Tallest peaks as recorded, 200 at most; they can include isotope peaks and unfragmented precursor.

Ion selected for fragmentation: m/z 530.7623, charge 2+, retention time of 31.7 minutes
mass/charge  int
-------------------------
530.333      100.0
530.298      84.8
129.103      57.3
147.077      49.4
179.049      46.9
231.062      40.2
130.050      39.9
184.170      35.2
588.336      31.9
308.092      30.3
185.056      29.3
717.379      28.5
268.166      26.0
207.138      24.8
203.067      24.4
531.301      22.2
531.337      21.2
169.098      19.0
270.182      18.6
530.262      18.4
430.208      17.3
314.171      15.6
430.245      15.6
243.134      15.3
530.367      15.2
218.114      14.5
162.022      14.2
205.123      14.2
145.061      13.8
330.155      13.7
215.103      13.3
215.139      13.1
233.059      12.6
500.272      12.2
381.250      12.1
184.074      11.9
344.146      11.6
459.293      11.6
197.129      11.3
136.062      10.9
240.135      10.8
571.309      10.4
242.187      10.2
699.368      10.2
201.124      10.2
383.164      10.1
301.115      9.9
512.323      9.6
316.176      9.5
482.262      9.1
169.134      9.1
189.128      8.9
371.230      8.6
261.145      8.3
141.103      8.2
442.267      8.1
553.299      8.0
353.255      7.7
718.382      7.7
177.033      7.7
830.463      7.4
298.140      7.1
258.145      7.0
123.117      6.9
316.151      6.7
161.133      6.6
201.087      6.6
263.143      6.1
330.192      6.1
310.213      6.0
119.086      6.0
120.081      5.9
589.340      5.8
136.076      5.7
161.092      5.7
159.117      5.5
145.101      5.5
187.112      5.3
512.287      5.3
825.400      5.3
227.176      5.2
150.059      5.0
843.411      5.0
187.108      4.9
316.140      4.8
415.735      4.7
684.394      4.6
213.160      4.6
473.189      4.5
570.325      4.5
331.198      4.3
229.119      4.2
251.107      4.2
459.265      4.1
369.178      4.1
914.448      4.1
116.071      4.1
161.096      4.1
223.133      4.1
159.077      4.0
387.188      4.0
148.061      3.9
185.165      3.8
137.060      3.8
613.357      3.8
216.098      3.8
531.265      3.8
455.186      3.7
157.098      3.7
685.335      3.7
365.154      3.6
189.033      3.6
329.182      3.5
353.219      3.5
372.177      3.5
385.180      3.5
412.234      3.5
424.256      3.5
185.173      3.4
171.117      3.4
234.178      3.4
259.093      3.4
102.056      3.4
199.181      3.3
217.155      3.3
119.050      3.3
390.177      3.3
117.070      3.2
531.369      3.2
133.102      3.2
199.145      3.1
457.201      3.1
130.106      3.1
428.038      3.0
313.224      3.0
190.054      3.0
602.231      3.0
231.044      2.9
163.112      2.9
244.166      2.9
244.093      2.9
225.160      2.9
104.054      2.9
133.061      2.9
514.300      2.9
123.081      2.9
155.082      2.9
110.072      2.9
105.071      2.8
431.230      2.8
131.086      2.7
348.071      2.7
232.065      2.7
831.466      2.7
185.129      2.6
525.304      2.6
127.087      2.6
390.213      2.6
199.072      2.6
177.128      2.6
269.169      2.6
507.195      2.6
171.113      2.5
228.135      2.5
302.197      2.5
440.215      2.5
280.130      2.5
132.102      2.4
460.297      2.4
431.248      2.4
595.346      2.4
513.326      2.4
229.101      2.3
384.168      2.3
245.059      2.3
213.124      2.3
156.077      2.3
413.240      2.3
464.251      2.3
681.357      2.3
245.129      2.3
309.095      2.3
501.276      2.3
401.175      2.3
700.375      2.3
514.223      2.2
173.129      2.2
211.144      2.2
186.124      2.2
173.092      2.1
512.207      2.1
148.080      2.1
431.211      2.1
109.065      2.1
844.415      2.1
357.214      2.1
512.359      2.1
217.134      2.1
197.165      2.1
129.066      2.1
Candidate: DDLEEKLAQ [0.99]
Modifications: none
Theoretical neutral mass: 1059.5084 Da
Precursor error: +1.5 ppm
Bonds covered: 6 of 8
Species: Mus musculus
Order not fixed by the main ion series: K6-L7
Explained peaks: E immonium = 102.056, y1-H2O = 129.066, y1-NH3 = 130.050, y1 = 147.077, y1 iso1 = 148.080, y2-NH3 = 201.087, a2 = 203.067, y2 = 218.114, b2 = 231.062, b2 iso1 = 232.065, internal-KLA = 313.224, y3-NH3 = 314.171, a3 = 316.151, b3 = 344.146, internal-EKL-H2O = 353.219, internal-EEK-H2O = 369.178, internal-EKL = 371.230, internal-LEE = 372.177, internal-EEK = 387.188, y7 2+ = 415.735, y4-NH3 = 442.267, y4 = 459.293, y4 iso1 = 460.297, b4 = 473.189, internal-LEEK = 500.272, internal-LEEK iso1 = 501.276, y5-H2O = 570.325, y5-NH3 = 571.309, y5 = 588.336, y5 iso1 = 589.340, b5 = 602.231, y6-H2O = 699.368, y6-H2O iso1 = 700.375, y6 = 717.379, y6 iso1 = 718.382, b7-H2O = 825.400, y7 = 830.463, y7 iso1 = 831.466, b7 = 843.411, b7 iso1 = 844.415, b8 = 914.448

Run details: The biological source of the sample is Mus musculus. There was no protease digestion in this experiment. The fragmentation method was HCD.